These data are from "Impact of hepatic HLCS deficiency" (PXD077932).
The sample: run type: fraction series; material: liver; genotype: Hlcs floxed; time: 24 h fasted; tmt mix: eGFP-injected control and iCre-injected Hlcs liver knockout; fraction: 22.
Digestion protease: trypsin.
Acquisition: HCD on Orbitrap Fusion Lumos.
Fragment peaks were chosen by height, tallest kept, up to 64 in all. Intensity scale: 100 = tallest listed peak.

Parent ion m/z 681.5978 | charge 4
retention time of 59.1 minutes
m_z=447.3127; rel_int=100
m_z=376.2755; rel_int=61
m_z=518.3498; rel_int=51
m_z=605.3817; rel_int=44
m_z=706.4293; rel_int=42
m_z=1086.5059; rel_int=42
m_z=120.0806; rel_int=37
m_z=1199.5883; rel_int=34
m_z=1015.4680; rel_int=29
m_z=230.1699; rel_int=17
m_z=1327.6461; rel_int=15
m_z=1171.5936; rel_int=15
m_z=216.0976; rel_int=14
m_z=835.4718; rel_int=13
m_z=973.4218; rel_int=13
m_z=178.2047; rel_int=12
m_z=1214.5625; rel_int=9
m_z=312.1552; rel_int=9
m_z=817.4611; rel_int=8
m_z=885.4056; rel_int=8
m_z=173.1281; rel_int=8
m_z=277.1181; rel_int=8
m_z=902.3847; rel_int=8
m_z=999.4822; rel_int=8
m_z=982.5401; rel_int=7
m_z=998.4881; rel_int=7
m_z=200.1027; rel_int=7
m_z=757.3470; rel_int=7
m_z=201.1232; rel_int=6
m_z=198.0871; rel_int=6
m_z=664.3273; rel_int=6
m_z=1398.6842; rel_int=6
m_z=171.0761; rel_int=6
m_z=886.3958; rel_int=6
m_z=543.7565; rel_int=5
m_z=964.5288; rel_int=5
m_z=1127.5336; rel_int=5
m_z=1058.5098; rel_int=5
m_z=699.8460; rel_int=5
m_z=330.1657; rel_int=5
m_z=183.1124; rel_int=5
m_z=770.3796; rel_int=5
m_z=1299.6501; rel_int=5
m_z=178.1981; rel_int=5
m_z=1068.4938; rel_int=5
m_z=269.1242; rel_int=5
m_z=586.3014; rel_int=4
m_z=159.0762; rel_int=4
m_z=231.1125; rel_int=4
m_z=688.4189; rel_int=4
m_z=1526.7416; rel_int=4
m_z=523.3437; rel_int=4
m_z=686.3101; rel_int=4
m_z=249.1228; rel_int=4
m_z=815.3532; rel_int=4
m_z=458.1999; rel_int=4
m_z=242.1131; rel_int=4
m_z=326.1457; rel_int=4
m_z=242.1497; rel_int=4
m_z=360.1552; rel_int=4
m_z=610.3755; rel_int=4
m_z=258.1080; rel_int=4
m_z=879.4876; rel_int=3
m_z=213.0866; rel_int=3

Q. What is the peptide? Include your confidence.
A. LSELDDRADALQAGASQFETSAAK(tmt)
Estimated confidence: very strong, 99%

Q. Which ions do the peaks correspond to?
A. 120.0806 = immonium F, 159.0762 = int(AS), 173.1281 = a2, 183.1124 = b2-H2O, 198.0871 = int(SQ-H2O), 200.1027 = int(QA), 201.1232 = b2, 216.0976 = int(SQ), 230.1699 = tag ion, 242.1497 = int(LQ), 249.1228 = int(FE-CO), 258.1080 = int(ADA), 277.1181 = int(FE), 312.1552 = b3-H2O, 330.1657 = b3, 376.2755 = y1, 447.3127 = y2, 458.1999 = int(DDRA), 518.3498 = y3, 543.7565 = b10^2, 605.3817 = y4, 664.3273 = b12^2, 688.4189 = y5-H2O, 699.8460 = b13^2, 706.4293 = y5, 817.4611 = y6-H2O, 835.4718 = y6, 964.5288 = y7-H2O, 982.5401 = y7, 1015.4680 = b9, 1058.5098 = a10, 1068.4938 = b10-H2O, 1086.5059 = b10, 1171.5936 = a11, 1199.5883 = b11, 1299.6501 = a12, 1327.6461 = b12, 1398.6842 = b13, 1526.7416 = b15

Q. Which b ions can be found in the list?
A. b2, b3, b9, b10, b11, b12, b13 and b15.